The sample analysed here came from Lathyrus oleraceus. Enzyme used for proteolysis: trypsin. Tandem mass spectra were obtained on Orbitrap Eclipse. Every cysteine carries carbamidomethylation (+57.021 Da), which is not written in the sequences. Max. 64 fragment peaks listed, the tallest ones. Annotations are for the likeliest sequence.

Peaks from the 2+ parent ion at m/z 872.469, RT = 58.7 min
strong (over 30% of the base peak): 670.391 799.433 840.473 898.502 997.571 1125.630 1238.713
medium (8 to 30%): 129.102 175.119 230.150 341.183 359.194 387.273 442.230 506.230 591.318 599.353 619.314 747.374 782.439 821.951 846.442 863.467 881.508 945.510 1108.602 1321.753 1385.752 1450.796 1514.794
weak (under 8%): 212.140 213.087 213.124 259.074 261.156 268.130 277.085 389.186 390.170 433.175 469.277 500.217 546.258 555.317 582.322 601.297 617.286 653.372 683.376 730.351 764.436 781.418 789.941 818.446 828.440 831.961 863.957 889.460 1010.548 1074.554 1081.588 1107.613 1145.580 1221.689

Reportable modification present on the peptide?
Yes, it bears oxidation on M4.

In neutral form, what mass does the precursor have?
Evaluating 2 × (m/z − 1.00728) gives 1742.923 Da.

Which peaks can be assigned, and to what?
{"175.119": "y1", "212.140": "b2-H2O", "213.087": "internal PD", "213.124": "b2-NH3", "230.150": "b2", "259.074": "internal EM[+15.9949]-H2O", "277.085": "internal EM[+15.9949]", "341.183": "b3-H2O", "359.194": "b3", "387.273": "y3", "389.186": "internal M[+15.9949]IQ", "390.170": "internal EM[+15.9949]I", "442.230": "b4-CH4SO", "506.230": "b4", "555.317": "b5-CH4SO", "582.322": "y5-NH3", "591.318": "a5", "599.353": "y5", "601.297": "b5-H2O", "619.314": "b5", "670.391": "y6", "683.376": "b6-CH4SO", "730.351": "b6-NH3", "747.374": "b6", "781.418": "y7-H2O", "782.439": "b7-CH4SO", "799.433": "y7", "818.446": "a7", "821.951": "y14 2+", "840.473": "p-CH4SO 2+", "846.442": "b7", "863.467": "p-H2O 2+", "863.957": "p-NH3 2+", "881.508": "b8-CH4SO", "898.502": "y8", "945.510": "b8", "997.571": "y9", "1074.554": "b9", "1081.588": "b10-CH4SO", "1107.613": "y10-H2O", "1108.602": "y10-NH3", "1125.630": "y10", "1221.689": "y11-NH3", "1238.713": "y11", "1321.753": "y12-CH4SO", "1385.752": "y12", "1450.796": "y13-CH4SO", "1514.794": "y13"}

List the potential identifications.
TKEM[+15.9949]IQVVEAPDIVR
Confidence in the match: firm

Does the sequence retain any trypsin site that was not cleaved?
1 in total, after K2.

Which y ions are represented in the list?
y1, y3, y5, y6, y7, y8, y9, y10, y11, y12, y13 and y14.

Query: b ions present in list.
b2, b3, b4, b5, b6, b7, b8 and b9.

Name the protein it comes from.
Plastid-lipid-associated protein 8 (KIW84_060874, A0A9D4W436, Pisum sativum), residues 135 to 149.